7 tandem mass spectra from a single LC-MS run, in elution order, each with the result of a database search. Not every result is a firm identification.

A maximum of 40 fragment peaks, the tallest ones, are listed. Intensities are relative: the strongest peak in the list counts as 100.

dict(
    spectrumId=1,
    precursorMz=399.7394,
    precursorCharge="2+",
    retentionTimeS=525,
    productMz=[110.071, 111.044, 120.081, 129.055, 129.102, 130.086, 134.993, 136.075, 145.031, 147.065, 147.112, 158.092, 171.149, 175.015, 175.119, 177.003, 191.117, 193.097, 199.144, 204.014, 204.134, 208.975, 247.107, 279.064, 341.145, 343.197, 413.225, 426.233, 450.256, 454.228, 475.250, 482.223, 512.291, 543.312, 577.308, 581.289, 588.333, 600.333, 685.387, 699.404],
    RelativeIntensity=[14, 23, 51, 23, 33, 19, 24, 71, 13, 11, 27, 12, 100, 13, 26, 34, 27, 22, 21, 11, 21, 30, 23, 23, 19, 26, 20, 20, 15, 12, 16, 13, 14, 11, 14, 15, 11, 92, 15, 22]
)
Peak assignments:
129.102,y1-H2O
130.086,y1-NH3
147.112,y1
171.149,a2
199.144,b2
341.145,int. GPDA
543.312,y5
600.333,y6
699.404,y7
Ranked matches:
- VVGPDALK, 80%

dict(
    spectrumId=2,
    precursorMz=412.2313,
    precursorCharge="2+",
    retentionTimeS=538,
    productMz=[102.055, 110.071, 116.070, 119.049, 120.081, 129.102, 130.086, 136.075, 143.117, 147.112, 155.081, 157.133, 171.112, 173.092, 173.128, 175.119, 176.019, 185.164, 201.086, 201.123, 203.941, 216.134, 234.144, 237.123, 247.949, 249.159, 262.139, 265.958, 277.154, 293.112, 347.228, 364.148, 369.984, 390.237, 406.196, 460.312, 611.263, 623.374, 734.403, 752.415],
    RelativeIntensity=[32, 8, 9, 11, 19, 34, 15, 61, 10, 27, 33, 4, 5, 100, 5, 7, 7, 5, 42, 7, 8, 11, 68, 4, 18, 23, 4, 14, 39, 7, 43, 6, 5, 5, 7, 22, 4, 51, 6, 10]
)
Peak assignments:
102.055,imm. E
129.102,y1-H2O
130.086,y1-NH3
136.075,imm. Y
147.112,y1
173.092,a2
173.128,int. IS-CO
201.086,b2
201.123,int. IS
216.134,y2-H2O
234.144,y2
249.159,int. YL-CO
277.154,int. YL
293.112,int. EY
347.228,y3
364.148,b3
390.237,int. YLI
406.196,int. EYL
460.312,y4
623.374,y5
734.403,y6-H2O
752.415,y6
Ranked matches:
- AEYLISK, 95%
Bonds covered: 6 of 6
Taxon: Dictyostelium discoideum

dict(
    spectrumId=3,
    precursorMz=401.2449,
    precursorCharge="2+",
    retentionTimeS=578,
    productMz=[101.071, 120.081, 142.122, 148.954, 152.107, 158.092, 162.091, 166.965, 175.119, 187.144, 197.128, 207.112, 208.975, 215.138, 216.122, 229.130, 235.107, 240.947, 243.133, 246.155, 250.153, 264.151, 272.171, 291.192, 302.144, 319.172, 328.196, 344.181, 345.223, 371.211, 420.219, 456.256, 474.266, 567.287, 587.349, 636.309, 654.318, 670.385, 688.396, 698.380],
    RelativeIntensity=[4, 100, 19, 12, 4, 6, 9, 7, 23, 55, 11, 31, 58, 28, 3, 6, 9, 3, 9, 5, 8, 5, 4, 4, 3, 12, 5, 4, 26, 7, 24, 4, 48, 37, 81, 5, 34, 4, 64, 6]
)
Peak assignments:
158.092,y1-NH3
175.119,y1
187.144,a2
197.128,b2-H2O
215.138,b2
229.130,y2-NH3
243.133,int. IE
246.155,y2
328.196,y3-NH3
344.181,int. TIE
345.223,y3
456.256,y4-H2O
474.266,y4
587.349,y5
670.385,y6-H2O
688.396,y6
Ranked matches:
- ITIEVAR, 95%
Bonds covered: 6 of 6
Taxon: Dictyostelium discoideum

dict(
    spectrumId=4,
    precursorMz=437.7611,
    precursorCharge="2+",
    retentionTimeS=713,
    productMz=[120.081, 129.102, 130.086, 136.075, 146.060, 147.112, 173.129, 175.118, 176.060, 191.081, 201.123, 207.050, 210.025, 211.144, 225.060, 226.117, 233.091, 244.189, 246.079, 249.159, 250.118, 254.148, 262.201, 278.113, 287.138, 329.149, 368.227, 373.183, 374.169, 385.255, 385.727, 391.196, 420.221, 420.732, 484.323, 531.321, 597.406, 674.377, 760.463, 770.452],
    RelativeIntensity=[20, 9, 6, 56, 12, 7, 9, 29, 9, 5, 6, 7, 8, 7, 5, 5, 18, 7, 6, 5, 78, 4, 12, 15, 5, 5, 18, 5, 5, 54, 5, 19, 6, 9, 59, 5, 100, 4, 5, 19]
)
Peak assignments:
136.075,imm. Y
175.118,y1
211.144,int. PL
250.118,a2
278.113,b2
368.227,y3-NH3
373.183,b3-H2O
374.169,b3-NH3
385.255,y3
391.196,b3
484.323,y4
597.406,y5
760.463,y6
Ranked matches:
- NYLVPLR, 85%
Bonds covered: 5 of 6
Taxon: Dictyostelium discoideum

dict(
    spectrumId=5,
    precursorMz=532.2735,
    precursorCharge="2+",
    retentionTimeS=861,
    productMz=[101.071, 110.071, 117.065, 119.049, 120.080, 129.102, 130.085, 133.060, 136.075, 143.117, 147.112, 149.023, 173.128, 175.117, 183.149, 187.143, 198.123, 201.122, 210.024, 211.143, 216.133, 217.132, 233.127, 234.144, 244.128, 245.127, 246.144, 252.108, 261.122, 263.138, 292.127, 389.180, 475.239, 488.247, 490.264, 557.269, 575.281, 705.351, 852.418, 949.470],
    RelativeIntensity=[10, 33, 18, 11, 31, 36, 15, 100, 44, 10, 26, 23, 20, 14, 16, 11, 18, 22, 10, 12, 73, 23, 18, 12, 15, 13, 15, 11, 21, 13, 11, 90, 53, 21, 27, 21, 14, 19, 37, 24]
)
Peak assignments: -
Ranked matches: no confident match

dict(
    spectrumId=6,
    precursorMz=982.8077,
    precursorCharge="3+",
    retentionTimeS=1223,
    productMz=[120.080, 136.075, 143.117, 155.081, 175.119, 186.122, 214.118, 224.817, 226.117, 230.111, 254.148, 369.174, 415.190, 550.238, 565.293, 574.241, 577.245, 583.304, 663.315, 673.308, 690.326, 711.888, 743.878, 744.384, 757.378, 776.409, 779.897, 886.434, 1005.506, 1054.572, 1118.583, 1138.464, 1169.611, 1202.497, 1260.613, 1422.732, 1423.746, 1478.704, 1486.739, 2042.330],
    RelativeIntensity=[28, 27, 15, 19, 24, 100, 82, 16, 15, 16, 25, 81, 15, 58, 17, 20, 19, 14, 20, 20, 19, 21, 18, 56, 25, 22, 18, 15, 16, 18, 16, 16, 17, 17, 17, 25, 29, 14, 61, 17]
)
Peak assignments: -
Ranked matches: none found

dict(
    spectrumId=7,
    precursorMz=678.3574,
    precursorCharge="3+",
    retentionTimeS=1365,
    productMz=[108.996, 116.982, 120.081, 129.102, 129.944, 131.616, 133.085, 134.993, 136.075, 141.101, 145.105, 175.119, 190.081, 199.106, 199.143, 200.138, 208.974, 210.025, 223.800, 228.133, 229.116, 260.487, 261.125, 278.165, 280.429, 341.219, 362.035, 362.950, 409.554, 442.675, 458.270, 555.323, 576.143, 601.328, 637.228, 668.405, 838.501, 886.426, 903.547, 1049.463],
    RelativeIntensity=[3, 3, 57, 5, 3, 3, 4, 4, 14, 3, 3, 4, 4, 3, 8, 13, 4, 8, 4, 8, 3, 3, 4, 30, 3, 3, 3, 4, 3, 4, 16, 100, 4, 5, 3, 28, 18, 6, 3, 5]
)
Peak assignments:
120.081,imm. F
175.119,y1
200.138,a2
228.133,b2
261.125,int. IM[Oxidation]
278.165,y5^2
341.219,b3
458.270,y4
555.323,y5
601.328,b5
668.405,y6
838.501,y8
Ranked matches:
- NIIM[Oxidation]LTC[Carbamidomethyl]DAFGILPPVSR, 90%
Bonds covered: 8 of 17
Taxon: Dictyostelium discoideum

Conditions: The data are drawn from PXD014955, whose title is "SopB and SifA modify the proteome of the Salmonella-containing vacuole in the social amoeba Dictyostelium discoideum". Organisms in this study: Dictyostelium discoideum and Salmonella enterica subsp. enterica serovar Typhimurium str. 14028S. Peptides were generated by digestion with trypsin. The spectra come from Q Exactive, and fragmentation was by HCD.